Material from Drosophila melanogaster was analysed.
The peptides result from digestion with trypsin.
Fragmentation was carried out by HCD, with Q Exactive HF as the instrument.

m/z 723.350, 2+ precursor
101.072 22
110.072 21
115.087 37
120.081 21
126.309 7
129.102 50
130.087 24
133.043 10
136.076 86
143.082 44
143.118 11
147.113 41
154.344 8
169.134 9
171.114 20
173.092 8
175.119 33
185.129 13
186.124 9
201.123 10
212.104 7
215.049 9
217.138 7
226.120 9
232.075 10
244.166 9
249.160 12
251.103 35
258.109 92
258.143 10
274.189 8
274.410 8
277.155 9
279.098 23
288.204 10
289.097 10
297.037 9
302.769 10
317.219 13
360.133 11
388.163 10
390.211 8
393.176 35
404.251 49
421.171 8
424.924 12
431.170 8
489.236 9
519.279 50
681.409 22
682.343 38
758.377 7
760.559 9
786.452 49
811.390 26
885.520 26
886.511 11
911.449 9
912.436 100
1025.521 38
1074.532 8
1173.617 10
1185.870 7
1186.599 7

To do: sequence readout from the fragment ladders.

Precursor neutral mass is 1444.685 Da (m/z 723.350, charge state 2+).

Reading from the C-terminal end, the y series starts at water plus a proton (19.018):
y1 147.113: +128.095 = K
y3 317.219: +170.106 = a gap (could be A + V, or G + L/I, in either order)
y4 404.251: +87.032 = S
y5 519.279: +115.028 = a gap consistent with D
y6 682.343: +163.064 = Y
y7 811.390: +129.047 = E
y8 912.436: +101.046 = T
y9 1025.521: +113.085 = L/I
From the final y ion to the whole peptide (MH+): 420.17 = a gap (residues unknown)

b ions in order from the N-terminus, measured from a proton (1.007):
b2 143.082: +142.075 = a gap consistent with A + A
b3 258.109: +115.027 = D
b4 421.171: +163.062 = Y

From these steps alone: [142.075 Da]DYLTEY[115.028 Da]S[170.106 Da]K. L is written for L/I.

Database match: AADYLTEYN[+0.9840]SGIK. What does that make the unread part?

AA accounts for the 142.075 gap (calc. 142.074).
N[+0.9840] accounts for the 115.028 gap (calc. 115.027).
GI accounts for the 170.106 gap (calc. 170.106).
The peptide's calculated mass is 1444.672 Da.

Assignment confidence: 0.90
Interpreted peaks:
115.087 → a2+
129.102 → y1-H2O+
130.087 → y1-NH3+
136.076 → immonium Y
143.082 → b2+
143.118 → internal-GI-CO
147.113 → y1+
171.114 → internal-GI
249.160 → internal-YL-CO
251.103 → internal-DY-CO
258.109 → b3+
277.155 → internal-YL
279.098 → internal-DY
317.219 → y3+
393.176 → a4+
404.251 → y4+
421.171 → b4+
519.279 → y5+
682.343 → y6+
811.390 → y7+
912.436 → y8+
1025.521 → y9+